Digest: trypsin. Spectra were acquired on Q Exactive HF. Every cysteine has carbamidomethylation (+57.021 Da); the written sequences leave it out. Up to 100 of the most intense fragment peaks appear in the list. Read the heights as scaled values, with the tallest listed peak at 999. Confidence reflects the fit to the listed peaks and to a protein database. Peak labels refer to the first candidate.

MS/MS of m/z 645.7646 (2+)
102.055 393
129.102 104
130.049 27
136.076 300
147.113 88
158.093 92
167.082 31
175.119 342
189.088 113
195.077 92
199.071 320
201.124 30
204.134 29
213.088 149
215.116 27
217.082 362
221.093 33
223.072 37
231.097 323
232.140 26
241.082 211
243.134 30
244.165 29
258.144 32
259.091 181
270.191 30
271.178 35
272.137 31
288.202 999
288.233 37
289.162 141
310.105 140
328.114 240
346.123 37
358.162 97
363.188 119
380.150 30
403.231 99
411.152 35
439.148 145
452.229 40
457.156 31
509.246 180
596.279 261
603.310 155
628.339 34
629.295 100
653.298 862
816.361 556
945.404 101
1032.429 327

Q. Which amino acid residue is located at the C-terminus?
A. Arginine (R)

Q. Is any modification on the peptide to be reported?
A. No.

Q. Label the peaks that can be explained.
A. 175.119: y1 +R | 232.140: y2 +G | 289.162: y3 +G | 452.229: y4 +Y | 509.246: y5 +G | 596.279: y6 +S | 653.298: y7 +G | 816.361: y8 +Y | 945.404: y9 +E | 1032.429: y10 +S | 259.091: b2 +EE | 346.123: b3 +S | 158.093: y1-NH3 | 215.116: y2-NH3 | 272.137: y3-NH3 | 241.082: b2-H2O | 328.114: b3-H2O | 457.156: b4-H2O | 102.055: a1 | 231.097: a2 | 189.088: int(ES-CO) | 199.071: int(ES-H2O) | 217.082: int(ES) | 221.093: int(YG) | 136.076: immonium Y

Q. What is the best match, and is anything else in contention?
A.
1. EESEYGSGYGGR (99%)

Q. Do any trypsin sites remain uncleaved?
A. Zero.

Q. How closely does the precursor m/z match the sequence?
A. theoretical_mz=645.7653; error=-1.1 ppm.